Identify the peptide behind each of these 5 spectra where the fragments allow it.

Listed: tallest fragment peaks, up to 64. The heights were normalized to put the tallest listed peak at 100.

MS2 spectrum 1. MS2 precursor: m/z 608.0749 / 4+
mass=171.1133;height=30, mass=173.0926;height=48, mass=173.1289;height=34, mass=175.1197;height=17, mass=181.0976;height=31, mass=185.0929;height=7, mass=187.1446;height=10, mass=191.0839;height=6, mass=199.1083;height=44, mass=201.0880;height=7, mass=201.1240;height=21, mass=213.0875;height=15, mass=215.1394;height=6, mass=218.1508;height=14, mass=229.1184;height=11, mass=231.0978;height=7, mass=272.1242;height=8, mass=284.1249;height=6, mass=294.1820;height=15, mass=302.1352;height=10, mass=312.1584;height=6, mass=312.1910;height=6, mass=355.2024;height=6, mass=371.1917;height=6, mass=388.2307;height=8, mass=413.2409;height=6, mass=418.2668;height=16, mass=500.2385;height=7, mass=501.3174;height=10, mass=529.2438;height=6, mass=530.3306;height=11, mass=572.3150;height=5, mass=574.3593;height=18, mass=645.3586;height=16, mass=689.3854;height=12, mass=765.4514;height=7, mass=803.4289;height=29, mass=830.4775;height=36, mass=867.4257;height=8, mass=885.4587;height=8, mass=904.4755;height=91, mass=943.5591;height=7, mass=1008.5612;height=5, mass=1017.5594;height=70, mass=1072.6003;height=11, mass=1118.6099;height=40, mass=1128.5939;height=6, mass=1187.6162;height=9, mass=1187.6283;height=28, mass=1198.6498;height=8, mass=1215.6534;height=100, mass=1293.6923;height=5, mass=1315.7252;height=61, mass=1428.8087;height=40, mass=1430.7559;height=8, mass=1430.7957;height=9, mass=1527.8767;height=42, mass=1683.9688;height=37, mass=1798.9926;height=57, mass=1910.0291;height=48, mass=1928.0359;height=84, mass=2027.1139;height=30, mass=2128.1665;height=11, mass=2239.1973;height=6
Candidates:
1) TAETVEDGVVIKDEIGKDELLR | 0.99
Marked peaks:
mass=171.1133;height=30 (int IG), mass=173.0926;height=48 (b2), mass=173.1289;height=34 (int TV-CO), mass=175.1197;height=17 (y1), mass=181.0976;height=31 (?), mass=185.0929;height=7 (?), mass=187.1446;height=10 (?), mass=191.0839;height=6 (?), mass=199.1083;height=44 (?), mass=201.0880;height=7 (int AE), mass=201.1240;height=21 (int TV), mass=213.0875;height=15 (int ET-H2O), mass=215.1394;height=6 (?), mass=218.1508;height=14 (?), mass=229.1184;height=11 (int VE), mass=231.0978;height=7 (int ET), mass=272.1242;height=8 (int DGV), mass=284.1249;height=6 (b3-H2O), mass=294.1820;height=15 (?), mass=302.1352;height=10 (b3), mass=312.1584;height=6 (?), mass=312.1910;height=6 (?), mass=355.2024;height=6 (?), mass=371.1917;height=6 (int DGVV), mass=388.2307;height=8 (?), mass=413.2409;height=6 (?), mass=418.2668;height=16 (?), mass=500.2385;height=7 (?), mass=501.3174;height=10 (?), mass=529.2438;height=6 (?), mass=530.3306;height=11 (y4), mass=572.3150;height=5 (?), mass=574.3593;height=18 (?), mass=645.3586;height=16 (y5), mass=689.3854;height=12 (?), mass=765.4514;height=7 (?), mass=803.4289;height=29 (?), mass=830.4775;height=36 (y7), mass=867.4257;height=8 (?), mass=885.4587;height=8 (?), mass=904.4755;height=91 (?), mass=943.5591;height=7 (y8), mass=1008.5612;height=5 (?), mass=1017.5594;height=70 (?), mass=1072.6003;height=11 (y9), mass=1118.6099;height=40 (?), mass=1128.5939;height=6 (?), mass=1187.6162;height=9 (?), mass=1187.6283;height=28 (y10), mass=1198.6498;height=8 (?), mass=1215.6534;height=100 (?), mass=1293.6923;height=5 (?), mass=1315.7252;height=61 (y11), mass=1428.8087;height=40 (y12), mass=1430.7559;height=8 (?), mass=1430.7957;height=9 (?), mass=1527.8767;height=42 (y13), mass=1683.9688;height=37 (y15), mass=1798.9926;height=57 (y16), mass=1910.0291;height=48 (y17-H2O), mass=1928.0359;height=84 (y17), mass=2027.1139;height=30 (y18), mass=2128.1665;height=11 (y19), mass=2239.1973;height=6 (y20-H2O)

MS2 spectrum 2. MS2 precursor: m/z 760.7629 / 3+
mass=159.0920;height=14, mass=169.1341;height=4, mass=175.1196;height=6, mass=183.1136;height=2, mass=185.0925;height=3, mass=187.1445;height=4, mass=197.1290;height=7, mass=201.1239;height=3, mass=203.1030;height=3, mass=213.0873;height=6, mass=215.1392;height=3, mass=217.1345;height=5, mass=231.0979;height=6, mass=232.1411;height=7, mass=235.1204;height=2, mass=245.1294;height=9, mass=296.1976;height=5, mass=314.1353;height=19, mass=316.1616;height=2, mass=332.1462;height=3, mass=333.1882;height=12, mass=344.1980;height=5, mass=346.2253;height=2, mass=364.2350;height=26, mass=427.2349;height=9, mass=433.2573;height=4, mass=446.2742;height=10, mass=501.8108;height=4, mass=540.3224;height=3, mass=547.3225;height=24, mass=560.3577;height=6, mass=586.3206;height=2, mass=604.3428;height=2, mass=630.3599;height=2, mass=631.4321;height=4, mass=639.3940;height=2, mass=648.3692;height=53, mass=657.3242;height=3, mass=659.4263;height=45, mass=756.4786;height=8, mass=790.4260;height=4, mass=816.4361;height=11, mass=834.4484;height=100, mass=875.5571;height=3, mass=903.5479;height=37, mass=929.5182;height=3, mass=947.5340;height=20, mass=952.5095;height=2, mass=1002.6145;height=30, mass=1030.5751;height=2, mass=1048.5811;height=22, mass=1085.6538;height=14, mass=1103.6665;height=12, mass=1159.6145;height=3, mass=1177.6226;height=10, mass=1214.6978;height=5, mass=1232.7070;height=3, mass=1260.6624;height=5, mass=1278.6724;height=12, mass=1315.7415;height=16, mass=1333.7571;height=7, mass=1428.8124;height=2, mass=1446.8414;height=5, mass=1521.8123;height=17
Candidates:
1) LLHPVVPFVTETLWTTLTGR | 0.99
Marked peaks:
mass=159.0920;height=14 (imm(W)), mass=169.1341;height=4 (int PV-CO), mass=175.1196;height=6 (y1), mass=183.1136;height=2 (int VT-H2O), mass=185.0925;height=3 (int TT-H2O), mass=187.1445;height=4 (int TL-CO), mass=197.1290;height=7 (int PV), mass=201.1239;height=3 (int VT), mass=203.1030;height=3 (int TT), mass=213.0873;height=6 (int TE-H2O), mass=215.1392;height=3 (int TL), mass=217.1345;height=5 (int PF-CO), mass=231.0979;height=6 (int TE), mass=232.1411;height=7 (y2), mass=235.1204;height=2 (int HP), mass=245.1294;height=9 (int PF), mass=296.1976;height=5 (int PVV), mass=314.1353;height=19 (int TET-H2O), mass=316.1616;height=2 (y3-NH3), mass=332.1462;height=3 (int TET), mass=333.1882;height=12 (y3), mass=344.1980;height=5 (int VPF), mass=346.2253;height=2 (b3-H2O), mass=364.2350;height=26 (b3), mass=427.2349;height=9 (?), mass=433.2573;height=4 (int HPVV), mass=446.2742;height=10 (y4), mass=501.8108;height=4 (b9++), mass=540.3224;height=3 (int PVVPF), mass=547.3225;height=24 (y5), mass=560.3577;height=6 (b5), mass=586.3206;height=2 (?), mass=604.3428;height=2 (?), mass=630.3599;height=2 (y6-H2O), mass=631.4321;height=4 (a6), mass=639.3940;height=2 (?), mass=648.3692;height=53 (y6), mass=657.3242;height=3 (?), mass=659.4263;height=45 (b6), mass=756.4786;height=8 (b7), mass=790.4260;height=4 (?), mass=816.4361;height=11 (y7-H2O), mass=834.4484;height=100 (y7), mass=875.5571;height=3 (a8), mass=903.5479;height=37 (b8), mass=929.5182;height=3 (y8-H2O), mass=947.5340;height=20 (y8), mass=952.5095;height=2 (?), mass=1002.6145;height=30 (b9), mass=1030.5751;height=2 (y9-H2O), mass=1048.5811;height=22 (y9), mass=1085.6538;height=14 (b10-H2O), mass=1103.6665;height=12 (b10), mass=1159.6145;height=3 (y10-H2O), mass=1177.6226;height=10 (y10), mass=1214.6978;height=5 (b11-H2O), mass=1232.7070;height=3 (b11), mass=1260.6624;height=5 (y11-H2O), mass=1278.6724;height=12 (y11), mass=1315.7415;height=16 (b12-H2O), mass=1333.7571;height=7 (b12), mass=1428.8124;height=2 (?), mass=1446.8414;height=5 (b13), mass=1521.8123;height=17 (?)

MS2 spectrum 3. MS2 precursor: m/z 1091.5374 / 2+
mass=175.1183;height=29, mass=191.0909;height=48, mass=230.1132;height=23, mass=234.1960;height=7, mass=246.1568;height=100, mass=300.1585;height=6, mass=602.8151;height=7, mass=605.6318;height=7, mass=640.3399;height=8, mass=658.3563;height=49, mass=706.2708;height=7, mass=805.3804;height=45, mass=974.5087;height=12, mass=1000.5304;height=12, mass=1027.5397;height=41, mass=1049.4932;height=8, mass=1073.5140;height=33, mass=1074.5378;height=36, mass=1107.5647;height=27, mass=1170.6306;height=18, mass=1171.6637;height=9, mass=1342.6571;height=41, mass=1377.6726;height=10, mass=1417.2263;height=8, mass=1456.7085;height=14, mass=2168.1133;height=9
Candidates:
1) TQLSPAQNPAAEGTSAPGGAATGK | 0.60
Marked peaks:
mass=175.1183;height=29 (?), mass=191.0909;height=48 (?), mass=230.1132;height=23 (b2), mass=234.1960;height=7 (?), mass=246.1568;height=100 (?), mass=300.1585;height=6 (?), mass=602.8151;height=7 (?), mass=605.6318;height=7 (?), mass=640.3399;height=8 (y8-H2O), mass=658.3563;height=49 (y8), mass=706.2708;height=7 (?), mass=805.3804;height=45 (?), mass=974.5087;height=12 (y12), mass=1000.5304;height=12 (?), mass=1027.5397;height=41 (?), mass=1049.4932;height=8 (?), mass=1073.5140;height=33 (?), mass=1074.5378;height=36 (?), mass=1107.5647;height=27 (?), mass=1170.6306;height=18 (?), mass=1171.6637;height=9 (?), mass=1342.6571;height=41 (y16), mass=1377.6726;height=10 (?), mass=1417.2263;height=8 (?), mass=1456.7085;height=14 (y17), mass=2168.1133;height=9 (?)

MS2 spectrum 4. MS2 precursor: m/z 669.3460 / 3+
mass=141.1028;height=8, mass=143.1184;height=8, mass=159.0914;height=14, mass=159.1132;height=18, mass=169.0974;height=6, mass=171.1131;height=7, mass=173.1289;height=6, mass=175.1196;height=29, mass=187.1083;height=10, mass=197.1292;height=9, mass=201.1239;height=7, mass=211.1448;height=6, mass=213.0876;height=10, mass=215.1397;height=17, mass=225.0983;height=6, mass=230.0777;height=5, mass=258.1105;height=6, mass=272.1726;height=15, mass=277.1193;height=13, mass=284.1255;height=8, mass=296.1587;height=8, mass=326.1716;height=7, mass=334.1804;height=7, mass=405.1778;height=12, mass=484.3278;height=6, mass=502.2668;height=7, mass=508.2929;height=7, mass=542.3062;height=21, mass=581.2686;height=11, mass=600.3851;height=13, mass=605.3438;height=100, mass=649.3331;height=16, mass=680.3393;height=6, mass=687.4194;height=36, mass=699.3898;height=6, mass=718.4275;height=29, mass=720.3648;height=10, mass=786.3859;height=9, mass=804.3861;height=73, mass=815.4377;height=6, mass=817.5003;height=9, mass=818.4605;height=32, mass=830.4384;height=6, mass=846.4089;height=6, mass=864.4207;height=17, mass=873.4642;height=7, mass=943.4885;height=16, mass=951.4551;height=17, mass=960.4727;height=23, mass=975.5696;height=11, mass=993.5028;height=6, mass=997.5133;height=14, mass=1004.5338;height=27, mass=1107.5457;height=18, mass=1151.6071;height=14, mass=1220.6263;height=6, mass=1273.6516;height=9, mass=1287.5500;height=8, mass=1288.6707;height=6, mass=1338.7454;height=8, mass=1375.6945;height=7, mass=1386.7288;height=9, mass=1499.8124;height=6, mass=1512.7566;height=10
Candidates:
1) SVFEQPGTGGAGTVLPFSVR | 0.90
Marked peaks:
mass=141.1028;height=8 (?), mass=143.1184;height=8 (?), mass=159.0914;height=14 (?), mass=159.1132;height=18 (a2), mass=169.0974;height=6 (b2-H2O), mass=171.1131;height=7 (?), mass=173.1289;height=6 (?), mass=175.1196;height=29 (y1), mass=187.1083;height=10 (b2), mass=197.1292;height=9 (?), mass=201.1239;height=7 (?), mass=211.1448;height=6 (?), mass=213.0876;height=10 (?), mass=215.1397;height=17 (?), mass=225.0983;height=6 (?), mass=230.0777;height=5 (?), mass=258.1105;height=6 (?), mass=272.1726;height=15 (?), mass=277.1193;height=13 (?), mass=284.1255;height=8 (?), mass=296.1587;height=8 (?), mass=326.1716;height=7 (?), mass=334.1804;height=7 (b3), mass=405.1778;height=12 (int FEQ), mass=484.3278;height=6 (?), mass=502.2668;height=7 (?), mass=508.2929;height=7 (y4), mass=542.3062;height=21 (?), mass=581.2686;height=11 (?), mass=600.3851;height=13 (?), mass=605.3438;height=100 (y5), mass=649.3331;height=16 (?), mass=680.3393;height=6 (?), mass=687.4194;height=36 (?), mass=699.3898;height=6 (y15-H2O++), mass=718.4275;height=29 (y6), mass=720.3648;height=10 (?), mass=786.3859;height=9 (?), mass=804.3861;height=73 (?), mass=815.4377;height=6 (?), mass=817.5003;height=9 (y7), mass=818.4605;height=32 (?), mass=830.4384;height=6 (?), mass=846.4089;height=6 (b8), mass=864.4207;height=17 (?), mass=873.4642;height=7 (?), mass=943.4885;height=16 (?), mass=951.4551;height=17 (?), mass=960.4727;height=23 (?), mass=975.5696;height=11 (y9), mass=993.5028;height=6 (?), mass=997.5133;height=14 (?), mass=1004.5338;height=27 (?), mass=1107.5457;height=18 (?), mass=1151.6071;height=14 (?), mass=1220.6263;height=6 (?), mass=1273.6516;height=9 (?), mass=1287.5500;height=8 (?), mass=1288.6707;height=6 (?), mass=1338.7454;height=8 (?), mass=1375.6945;height=7 (?), mass=1386.7288;height=9 (?), mass=1499.8124;height=6 (?), mass=1512.7566;height=10 (?)

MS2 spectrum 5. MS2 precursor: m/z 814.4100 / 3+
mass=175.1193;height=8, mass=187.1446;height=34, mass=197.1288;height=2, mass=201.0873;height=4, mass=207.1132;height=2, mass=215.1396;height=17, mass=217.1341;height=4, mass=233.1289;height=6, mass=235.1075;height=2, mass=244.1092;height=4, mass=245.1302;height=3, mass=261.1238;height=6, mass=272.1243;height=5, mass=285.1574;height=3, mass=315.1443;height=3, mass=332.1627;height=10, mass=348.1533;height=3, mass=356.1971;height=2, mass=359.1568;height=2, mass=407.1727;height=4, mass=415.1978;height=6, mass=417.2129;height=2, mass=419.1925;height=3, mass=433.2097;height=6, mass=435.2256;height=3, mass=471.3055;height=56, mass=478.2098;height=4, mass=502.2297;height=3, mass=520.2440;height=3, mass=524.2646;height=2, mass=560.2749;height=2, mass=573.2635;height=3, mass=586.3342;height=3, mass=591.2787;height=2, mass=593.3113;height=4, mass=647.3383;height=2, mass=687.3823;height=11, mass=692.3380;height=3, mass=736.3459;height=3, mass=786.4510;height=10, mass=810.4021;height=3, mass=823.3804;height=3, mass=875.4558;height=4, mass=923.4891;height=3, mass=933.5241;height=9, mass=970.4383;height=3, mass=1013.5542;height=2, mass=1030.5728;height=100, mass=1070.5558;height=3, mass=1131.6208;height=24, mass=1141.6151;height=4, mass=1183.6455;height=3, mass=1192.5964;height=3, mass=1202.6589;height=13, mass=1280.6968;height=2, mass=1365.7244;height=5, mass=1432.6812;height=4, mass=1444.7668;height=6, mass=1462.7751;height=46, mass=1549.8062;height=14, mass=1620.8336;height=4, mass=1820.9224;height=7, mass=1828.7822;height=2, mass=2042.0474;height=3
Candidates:
1) TLYGWAEASPYATPFVTDPAKR | 0.99
Marked peaks:
mass=175.1193;height=8 (y1), mass=187.1446;height=34 (a2), mass=197.1288;height=2 (b2-H2O), mass=201.0873;height=4 (int AE), mass=207.1132;height=2 (int YA-CO), mass=215.1396;height=17 (b2), mass=217.1341;height=4 (int PF-CO), mass=233.1289;height=6 (int PY-CO), mass=235.1075;height=2 (int YA), mass=244.1092;height=4 (int GW), mass=245.1302;height=3 (int PF), mass=261.1238;height=6 (int PY), mass=272.1243;height=5 (int AEA), mass=285.1574;height=3 (y5-NH3++), mass=315.1443;height=3 (int GWA), mass=332.1627;height=10 (int PYA), mass=348.1533;height=3 (?), mass=356.1971;height=2 (?), mass=359.1568;height=2 (int AEAS), mass=407.1727;height=4 (int YGW), mass=415.1978;height=6 (?), mass=417.2129;height=2 (b4-H2O), mass=419.1925;height=3 (int ASPY), mass=433.2097;height=6 (int PYAT), mass=435.2256;height=3 (b4), mass=471.3055;height=56 (y4), mass=478.2098;height=4 (int YGWA), mass=502.2297;height=3 (?), mass=520.2440;height=3 (?), mass=524.2646;height=2 (?), mass=560.2749;height=2 (int PFVTD), mass=573.2635;height=3 (?), mass=586.3342;height=3 (y5), mass=591.2787;height=2 (?), mass=593.3113;height=4 (?), mass=647.3383;height=2 (?), mass=687.3823;height=11 (y6), mass=692.3380;height=3 (b6), mass=736.3459;height=3 (?), mass=786.4510;height=10 (y7), mass=810.4021;height=3 (?), mass=823.3804;height=3 (?), mass=875.4558;height=4 (y16++), mass=923.4891;height=3 (?), mass=933.5241;height=9 (y8), mass=970.4383;height=3 (?), mass=1013.5542;height=2 (y9-NH3), mass=1030.5728;height=100 (y9), mass=1070.5558;height=3 (?), mass=1131.6208;height=24 (y10), mass=1141.6151;height=4 (?), mass=1183.6455;height=3 (?), mass=1192.5964;height=3 (?), mass=1202.6589;height=13 (y11), mass=1280.6968;height=2 (?), mass=1365.7244;height=5 (y12), mass=1432.6812;height=4 (?), mass=1444.7668;height=6 (y13-H2O), mass=1462.7751;height=46 (y13), mass=1549.8062;height=14 (y14), mass=1620.8336;height=4 (y15), mass=1820.9224;height=7 (y17), mass=1828.7822;height=2 (?), mass=2042.0474;height=3 (?)

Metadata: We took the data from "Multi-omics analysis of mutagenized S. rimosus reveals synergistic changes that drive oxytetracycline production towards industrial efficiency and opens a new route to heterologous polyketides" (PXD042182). The origin of the sample is Streptomyces rimosus subsp. rimosus. The peptides come from proteins digested with trypsin. Spectra were acquired on Q Exactive HF. Where isotope peaks gave a fragment's charge, it was converted to its singly charged m/z.